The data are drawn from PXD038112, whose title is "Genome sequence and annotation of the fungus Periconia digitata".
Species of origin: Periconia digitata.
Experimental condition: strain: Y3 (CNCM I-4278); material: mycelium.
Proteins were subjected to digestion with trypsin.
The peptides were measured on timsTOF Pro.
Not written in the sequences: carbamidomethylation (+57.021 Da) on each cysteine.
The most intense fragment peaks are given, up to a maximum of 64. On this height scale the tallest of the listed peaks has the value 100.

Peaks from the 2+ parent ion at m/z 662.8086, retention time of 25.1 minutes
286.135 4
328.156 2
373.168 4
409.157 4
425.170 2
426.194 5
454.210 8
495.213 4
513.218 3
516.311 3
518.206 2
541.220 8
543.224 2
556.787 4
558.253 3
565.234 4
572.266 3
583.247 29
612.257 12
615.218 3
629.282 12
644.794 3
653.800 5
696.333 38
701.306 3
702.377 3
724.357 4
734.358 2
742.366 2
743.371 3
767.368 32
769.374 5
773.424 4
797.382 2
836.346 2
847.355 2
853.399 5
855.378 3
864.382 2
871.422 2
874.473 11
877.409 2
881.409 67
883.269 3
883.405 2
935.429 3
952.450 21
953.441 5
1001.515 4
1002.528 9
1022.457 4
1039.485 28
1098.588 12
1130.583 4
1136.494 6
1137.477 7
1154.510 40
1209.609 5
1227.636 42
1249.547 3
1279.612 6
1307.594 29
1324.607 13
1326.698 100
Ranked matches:
1. GLDSANAIEFCK (confidence 99%)
Modifications: only the fixed ones
Formula: C56H89N15O20S
Share of listed intensity explained: 55%
Bond coverage: 8 of 11
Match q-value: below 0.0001
Species: Periconia digitata
Observed mass: 1323.603 Da
Residues whose order the peaks leave open: G1-L2, F10-K12
Labelled peaks: 286.135 [b3+], 373.168 [b4+], 426.194 [b5-H2O+], 454.210 [y3+], 541.220 [b6-NH3+], 558.253 [b6+], 565.234 [y4-H2O+], 583.247 [y4+], 612.257 [b7-NH3+], 629.282 [b7+], 653.800 [precursor-H2O++], 696.333 [y5+], 724.357 [b8-H2O+], 742.366 [b8+], 767.368 [y6+], 853.399 [b9-H2O+], 864.382 [y7-NH3+], 871.422 [b9+], 881.409 [y7+], 935.429 [y8-NH3+], 952.450 [y8+], 1022.457 [y9-NH3+], 1039.485 [y9+], 1136.494 [y10-H2O+], 1137.477 [y10-NH3+], 1154.510 [y10+], 1324.607 [precursor+]